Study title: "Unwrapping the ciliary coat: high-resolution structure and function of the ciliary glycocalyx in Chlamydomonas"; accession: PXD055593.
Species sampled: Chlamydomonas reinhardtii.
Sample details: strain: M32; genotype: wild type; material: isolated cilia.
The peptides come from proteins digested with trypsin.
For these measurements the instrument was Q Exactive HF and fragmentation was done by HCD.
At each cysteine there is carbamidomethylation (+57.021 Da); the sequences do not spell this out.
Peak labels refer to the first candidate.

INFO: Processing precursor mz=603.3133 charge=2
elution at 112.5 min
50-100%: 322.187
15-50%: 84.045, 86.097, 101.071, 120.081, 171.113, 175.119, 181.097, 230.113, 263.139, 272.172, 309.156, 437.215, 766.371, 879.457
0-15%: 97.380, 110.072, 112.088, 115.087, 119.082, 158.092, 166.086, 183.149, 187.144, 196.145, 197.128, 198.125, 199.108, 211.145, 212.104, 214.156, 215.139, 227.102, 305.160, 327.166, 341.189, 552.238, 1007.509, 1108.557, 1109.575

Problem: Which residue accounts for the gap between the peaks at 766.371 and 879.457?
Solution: Difference 113.086, in line with leucine or isoleucine (L/I) (residue mass 113.084).

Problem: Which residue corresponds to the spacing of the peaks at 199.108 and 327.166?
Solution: Delta = 128.058; match: glutamine (Q) (residue mass 128.059).

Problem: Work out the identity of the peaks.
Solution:
- 175.119: y1
- 322.187: y2
- 437.215: y3
- 552.238: y4
- 766.371: y6
- 879.457: y7
- 1007.509: y8
- 1108.557: y9
- 199.108: b2
- 327.166: b3
- 158.092: y1-NH3
- 305.160: y2-NH3
- 181.097: b2-H2O
- 309.156: b3-H2O
- 171.113: a2
- 187.144: internal IT-CO
- 197.128: internal IT-H2O
- 212.104: internal TQ-H2O
- 215.139: internal IT
- 230.113: internal TQ
- 84.045: Q-NH3 immonium
- 86.097: L/I immonium
- 101.071: Q immonium
- 112.088: R-NH3 immonium
- 120.081: F immonium

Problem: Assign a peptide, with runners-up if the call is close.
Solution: PTQITLDDFR 0.99